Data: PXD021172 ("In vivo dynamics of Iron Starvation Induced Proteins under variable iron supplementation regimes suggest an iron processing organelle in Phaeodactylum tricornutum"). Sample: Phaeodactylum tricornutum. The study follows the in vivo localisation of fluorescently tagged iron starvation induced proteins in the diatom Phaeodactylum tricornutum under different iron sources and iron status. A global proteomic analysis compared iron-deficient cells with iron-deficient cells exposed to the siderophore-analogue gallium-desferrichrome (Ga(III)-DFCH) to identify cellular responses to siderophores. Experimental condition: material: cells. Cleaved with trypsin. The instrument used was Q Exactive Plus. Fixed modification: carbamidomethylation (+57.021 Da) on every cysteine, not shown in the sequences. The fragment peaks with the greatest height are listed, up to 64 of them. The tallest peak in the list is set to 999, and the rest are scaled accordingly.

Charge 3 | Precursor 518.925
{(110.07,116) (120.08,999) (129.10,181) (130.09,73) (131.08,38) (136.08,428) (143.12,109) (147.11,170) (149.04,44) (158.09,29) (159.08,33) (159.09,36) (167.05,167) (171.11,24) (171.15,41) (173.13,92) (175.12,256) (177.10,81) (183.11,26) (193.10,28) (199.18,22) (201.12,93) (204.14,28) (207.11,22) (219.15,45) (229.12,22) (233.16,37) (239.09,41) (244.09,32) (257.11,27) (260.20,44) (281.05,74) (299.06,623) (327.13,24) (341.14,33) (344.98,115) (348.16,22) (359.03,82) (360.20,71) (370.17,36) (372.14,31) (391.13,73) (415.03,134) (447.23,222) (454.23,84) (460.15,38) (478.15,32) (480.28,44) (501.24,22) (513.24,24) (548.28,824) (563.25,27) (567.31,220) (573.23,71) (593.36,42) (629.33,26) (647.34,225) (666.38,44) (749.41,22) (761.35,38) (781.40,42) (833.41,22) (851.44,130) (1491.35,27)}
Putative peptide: NEM[Oxidation]SLIGFVTSNAR (prob. 0.99)
Calculated monoisotopic mass: 1553.7508 Da; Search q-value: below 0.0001; Protein match: Cation-transporting P-type ATPase N-terminal domain-containing protein (PHATRDRAFT_23629, B7GCD8); Residues: 372-385; Protein's organism: Phaeodactylum tricornutum; Order taken from the database: N1-E2, N12-A13
Explained peaks:
imm(F): 120.08
int IG-CO: 143.12
y1-NH3: 158.09
int IG: 171.11
int SL-CO: 173.13
y1: 175.12
int SL-H2O: 183.11
int SL: 201.12
b2: 244.09
b3-CH4SO: 327.13
int M[Oxidation]SL: 348.16
y3: 360.20
b3: 391.13
y4: 447.23
b4-H2O: 460.15
b4: 478.15
prec-NH3+++: 513.24
y5: 548.28
b5-H2O: 573.23
y6-H2O: 629.33
y6: 647.34
b7: 761.35
y8: 851.44